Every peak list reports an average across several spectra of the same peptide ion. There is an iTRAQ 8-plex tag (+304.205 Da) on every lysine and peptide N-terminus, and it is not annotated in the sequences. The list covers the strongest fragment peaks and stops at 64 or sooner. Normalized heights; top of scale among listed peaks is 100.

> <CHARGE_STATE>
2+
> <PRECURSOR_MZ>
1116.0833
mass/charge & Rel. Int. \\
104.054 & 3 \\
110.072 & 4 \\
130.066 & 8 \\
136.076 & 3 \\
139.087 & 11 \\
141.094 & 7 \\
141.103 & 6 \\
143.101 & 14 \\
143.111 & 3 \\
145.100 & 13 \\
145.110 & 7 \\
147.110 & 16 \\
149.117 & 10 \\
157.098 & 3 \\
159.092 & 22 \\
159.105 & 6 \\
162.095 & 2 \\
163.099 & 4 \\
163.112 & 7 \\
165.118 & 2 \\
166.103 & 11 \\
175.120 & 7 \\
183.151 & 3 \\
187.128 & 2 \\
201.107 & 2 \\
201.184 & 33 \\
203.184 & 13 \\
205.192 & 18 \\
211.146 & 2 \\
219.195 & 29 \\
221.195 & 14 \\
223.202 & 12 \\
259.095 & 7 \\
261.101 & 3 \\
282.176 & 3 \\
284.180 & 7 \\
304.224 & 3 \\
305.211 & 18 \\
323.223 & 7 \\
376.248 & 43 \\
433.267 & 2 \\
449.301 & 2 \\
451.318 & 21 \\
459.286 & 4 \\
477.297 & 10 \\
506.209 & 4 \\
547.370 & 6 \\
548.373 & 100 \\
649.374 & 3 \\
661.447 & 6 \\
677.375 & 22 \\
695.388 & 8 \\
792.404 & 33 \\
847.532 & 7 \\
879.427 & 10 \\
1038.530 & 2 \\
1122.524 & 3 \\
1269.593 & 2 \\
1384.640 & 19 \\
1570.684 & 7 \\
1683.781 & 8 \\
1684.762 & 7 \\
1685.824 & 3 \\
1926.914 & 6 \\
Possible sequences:
  ATAEN(+0.98)SWGFDWLPK (confidence 0.99)
Modified residues: deamidation on N5
Explained intensity: 52%
Bond coverage: 11 of 13
Protein match: Formate dehydrogenase-O major subunit (fdoG, P32176)
Order taken from the database: A3-E4, W7-G8
Fragment matches:
mz,ion
451.32,y(1)
548.37,y(2)
661.45,y(3)
847.53,y(4)
376.25,b(1)
477.30,b(2)
677.38,b(4)
792.40,b(5)
879.43,b(6)
1122.52,b(8)
1269.59,b(9)
1384.64,b(10)
1570.68,b(11)
1683.78,b(12)
459.29,b(2)-H2O
449.30,a(2)
649.37,a(4)
183.15,int LP-CO
211.15,int LP
506.21,int WGFD
159.09,immonium W
305.21,tag ion
1684.76,b(12) M+1

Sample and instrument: The sample was prepared from Escherichia coli. Fragmentation | HCD.